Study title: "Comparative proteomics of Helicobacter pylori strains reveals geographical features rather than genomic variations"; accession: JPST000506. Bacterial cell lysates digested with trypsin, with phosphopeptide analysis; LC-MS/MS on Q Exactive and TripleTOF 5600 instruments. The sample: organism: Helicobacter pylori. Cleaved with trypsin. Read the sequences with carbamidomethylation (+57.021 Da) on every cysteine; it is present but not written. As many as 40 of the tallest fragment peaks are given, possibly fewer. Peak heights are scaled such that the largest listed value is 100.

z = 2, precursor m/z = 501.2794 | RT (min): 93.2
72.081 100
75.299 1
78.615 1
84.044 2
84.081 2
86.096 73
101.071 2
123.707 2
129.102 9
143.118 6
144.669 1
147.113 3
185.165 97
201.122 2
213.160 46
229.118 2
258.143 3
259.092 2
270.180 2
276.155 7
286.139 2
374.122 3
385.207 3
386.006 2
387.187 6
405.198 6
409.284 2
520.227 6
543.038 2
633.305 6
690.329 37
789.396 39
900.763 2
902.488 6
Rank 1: VLVGLDEEK
Confidence: secure, 99%
Lower-ranked matches: none
Calculated mass: 1000.5441 Da | Share of listed intensity explained: 96% | Bonds covered: 8 of 8
Identified fragments: 147.113 = y(1); 276.155 = y(2); 405.198 = y(3); 520.227 = y(4); 633.305 = y(5); 690.329 = y(6); 789.396 = y(7); 902.488 = y(8); 213.160 = b(2); 129.102 = y(1)-18; 258.143 = y(2)-18; 387.187 = y(3)-18; 185.165 = a(2); 201.122 = int. LD-28; 229.118 = int. LD; 259.092 = int. EE; 270.180 = int. LVG; 286.139 = int. GLD; 374.122 = int. DEE; 385.207 = int. VGLD; 72.081 = immonium V; 84.044 = immonium E-18; 84.081 = immonium K-17; 86.096 = immonium L/I